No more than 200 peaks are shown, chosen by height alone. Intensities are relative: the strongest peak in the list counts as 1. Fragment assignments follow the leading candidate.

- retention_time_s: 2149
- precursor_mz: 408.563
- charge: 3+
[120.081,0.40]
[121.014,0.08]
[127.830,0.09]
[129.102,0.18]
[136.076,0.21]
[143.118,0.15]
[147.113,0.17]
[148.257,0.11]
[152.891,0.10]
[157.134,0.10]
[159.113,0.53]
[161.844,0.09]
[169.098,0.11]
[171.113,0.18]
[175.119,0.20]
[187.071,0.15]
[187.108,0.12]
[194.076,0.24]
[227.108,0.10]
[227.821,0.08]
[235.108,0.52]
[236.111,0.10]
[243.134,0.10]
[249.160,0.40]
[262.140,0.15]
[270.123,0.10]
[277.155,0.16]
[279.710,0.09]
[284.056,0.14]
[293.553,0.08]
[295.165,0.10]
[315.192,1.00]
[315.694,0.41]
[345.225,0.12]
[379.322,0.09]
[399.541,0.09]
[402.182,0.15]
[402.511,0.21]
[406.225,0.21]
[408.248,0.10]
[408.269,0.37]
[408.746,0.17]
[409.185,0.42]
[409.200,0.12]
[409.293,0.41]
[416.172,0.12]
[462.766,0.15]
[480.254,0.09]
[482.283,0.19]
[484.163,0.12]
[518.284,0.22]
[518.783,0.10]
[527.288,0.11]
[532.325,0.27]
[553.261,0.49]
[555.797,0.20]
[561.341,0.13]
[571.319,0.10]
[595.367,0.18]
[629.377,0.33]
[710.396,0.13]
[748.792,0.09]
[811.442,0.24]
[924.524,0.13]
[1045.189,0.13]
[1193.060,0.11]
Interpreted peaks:
811.442,y(7)
518.284,y(9)-H2O²⁺
406.225,y(7)²⁺
555.797,y(10)²⁺
175.119,y(1)
482.283,y(4)
595.367,y(5)
171.113,b(2)
462.766,y(8)²⁺
143.118,a(2)
710.396,y(6)
924.524,y(8)
345.225,y(3)
527.288,y(9)²⁺
518.783,y(9)-H2O²⁺ M+1
Match: LGELTDLHGLR
Confidence: confident
Modified residues: none
Formula: C53H90N16O17
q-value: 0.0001
Protein's organism: Homo sapiens
Observed mass: 1222.667 Da
Order taken from the database: G9-L10

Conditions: The sample analysed here came from Homo sapiens. Conditions of this sample: material: PBMC-derived macrophages; treatment: IFN-gamma; dose: 10 ng/mL; time: 48 h; medium: RPMI-1640 with 5% human serum and M-CSF. Proteins were proteolysed with trypsin. MS/MS on Orbitrap Exploris 480, fragmentation by HCD.